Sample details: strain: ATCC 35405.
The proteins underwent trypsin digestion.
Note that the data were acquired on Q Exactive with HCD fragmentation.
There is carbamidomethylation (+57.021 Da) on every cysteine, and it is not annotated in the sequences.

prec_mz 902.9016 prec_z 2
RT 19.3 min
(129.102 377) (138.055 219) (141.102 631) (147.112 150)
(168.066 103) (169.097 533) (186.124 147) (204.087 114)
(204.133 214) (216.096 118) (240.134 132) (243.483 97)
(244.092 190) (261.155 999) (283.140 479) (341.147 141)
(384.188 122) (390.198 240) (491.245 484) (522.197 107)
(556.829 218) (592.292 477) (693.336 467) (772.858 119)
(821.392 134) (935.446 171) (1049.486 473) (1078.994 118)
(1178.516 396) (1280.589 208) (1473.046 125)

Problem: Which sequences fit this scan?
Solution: GDAPANTENNQTTTEGGK - 99%

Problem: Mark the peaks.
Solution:
ion	m/z
y3	261.155
internal AP-CO	141.102
internal AP	169.097
y5	491.245
internal PAN	283.140
y6	592.292
y10	1049.486
y7	693.336
y11	1178.516
y1-H2O	129.102
y4	390.198
y2	204.133
b3	244.092
y9	935.446
y1	147.112
y2-H2O	186.124
b4	341.147
y8	821.392
internal APA	240.134
internal PANT	384.188
a3	216.096

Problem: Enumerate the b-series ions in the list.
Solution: b3 and b4.

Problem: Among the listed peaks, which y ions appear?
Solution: y1, y2, y3, y4, y5, y6, y7, y8, y9, y10 and y11.

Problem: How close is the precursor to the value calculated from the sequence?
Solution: A theoretical m/z of 902.9008 puts the error at +0.8 ppm.

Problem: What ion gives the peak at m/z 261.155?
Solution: Ion: y3. m/z: 261.155. Corresponds to the last 3 residues (GGK), charge 1+.